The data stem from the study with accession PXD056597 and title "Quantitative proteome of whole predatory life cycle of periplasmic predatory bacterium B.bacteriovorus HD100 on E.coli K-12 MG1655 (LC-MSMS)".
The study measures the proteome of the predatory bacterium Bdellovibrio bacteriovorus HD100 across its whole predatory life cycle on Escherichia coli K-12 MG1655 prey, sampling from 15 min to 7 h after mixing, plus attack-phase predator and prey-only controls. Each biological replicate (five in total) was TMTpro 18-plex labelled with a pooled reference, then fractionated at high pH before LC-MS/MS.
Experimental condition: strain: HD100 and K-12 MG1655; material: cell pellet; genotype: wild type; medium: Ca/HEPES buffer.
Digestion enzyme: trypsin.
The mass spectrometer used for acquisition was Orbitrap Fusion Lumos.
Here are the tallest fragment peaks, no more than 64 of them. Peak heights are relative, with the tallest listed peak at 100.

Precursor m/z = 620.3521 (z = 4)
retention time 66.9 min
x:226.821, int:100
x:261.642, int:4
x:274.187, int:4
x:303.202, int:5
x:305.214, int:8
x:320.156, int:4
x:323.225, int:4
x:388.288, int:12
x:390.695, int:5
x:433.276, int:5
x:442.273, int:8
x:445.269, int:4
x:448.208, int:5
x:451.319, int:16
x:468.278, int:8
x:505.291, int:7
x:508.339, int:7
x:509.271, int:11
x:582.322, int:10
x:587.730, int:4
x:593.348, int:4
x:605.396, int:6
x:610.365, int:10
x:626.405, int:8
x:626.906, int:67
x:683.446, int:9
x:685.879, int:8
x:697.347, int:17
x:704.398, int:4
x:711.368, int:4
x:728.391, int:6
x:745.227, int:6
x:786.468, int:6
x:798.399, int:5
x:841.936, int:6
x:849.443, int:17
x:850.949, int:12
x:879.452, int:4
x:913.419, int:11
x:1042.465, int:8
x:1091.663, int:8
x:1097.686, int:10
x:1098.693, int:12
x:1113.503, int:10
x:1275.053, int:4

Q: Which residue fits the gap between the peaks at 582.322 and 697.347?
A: gap=115.025; residue=aspartate (D); residue mass=115.027

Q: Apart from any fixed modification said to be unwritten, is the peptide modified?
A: Yes, specifically a TMTpro tag on the N-terminus and a TMTpro tag on K11.

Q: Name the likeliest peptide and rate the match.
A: (tmtpro)-YNDTDEAIPLK(tmtpro)PIQPR
Match confidence: very high, 99%

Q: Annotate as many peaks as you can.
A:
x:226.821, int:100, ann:unknown
x:261.642, int:4, ann:unknown
x:274.187, int:4, ann:unknown
x:303.202, int:5, ann:unknown
x:305.214, int:8, ann:intact tag
x:320.156, int:4, ann:unknown
x:323.225, int:4, ann:unknown
x:388.288, int:12, ann:unknown
x:390.695, int:5, ann:unknown
x:433.276, int:5, ann:unknown
x:442.273, int:8, ann:unknown
x:445.269, int:4, ann:unknown
x:448.208, int:5, ann:unknown
x:451.319, int:16, ann:unknown
x:468.278, int:8, ann:b1
x:505.291, int:7, ann:unknown
x:508.339, int:7, ann:unknown
x:509.271, int:11, ann:unknown
x:582.322, int:10, ann:b2
x:587.730, int:4, ann:unknown
x:593.348, int:4, ann:y5-NH3
x:605.396, int:6, ann:unknown
x:610.365, int:10, ann:y5
x:626.405, int:8, ann:unknown
x:626.906, int:67, ann:y8^2+
x:683.446, int:9, ann:y9^2+
x:685.879, int:8, ann:unknown
x:697.347, int:17, ann:b3
x:704.398, int:4, ann:unknown
x:711.368, int:4, ann:unknown
x:728.391, int:6, ann:unknown
x:745.227, int:6, ann:unknown
x:786.468, int:6, ann:unknown
x:798.399, int:5, ann:b4
x:841.936, int:6, ann:unknown
x:849.443, int:17, ann:unknown
x:850.949, int:12, ann:unknown
x:879.452, int:4, ann:unknown
x:913.419, int:11, ann:b5
x:1042.465, int:8, ann:b6
x:1091.663, int:8, ann:unknown
x:1097.686, int:10, ann:unknown
x:1098.693, int:12, ann:unknown
x:1113.503, int:10, ann:b7
x:1275.053, int:4, ann:unknown

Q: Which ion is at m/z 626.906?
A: m/z: 626.906 | Ion: y8^2+ | Description: the last 8 residues (PLKPIQPR), charge 2+

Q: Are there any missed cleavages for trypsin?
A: Missed cleavages: none.

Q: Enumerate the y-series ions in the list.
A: y5, y8 and y9.

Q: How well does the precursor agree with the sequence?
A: The computed m/z is 620.3517; the error is therefore +0.7 ppm.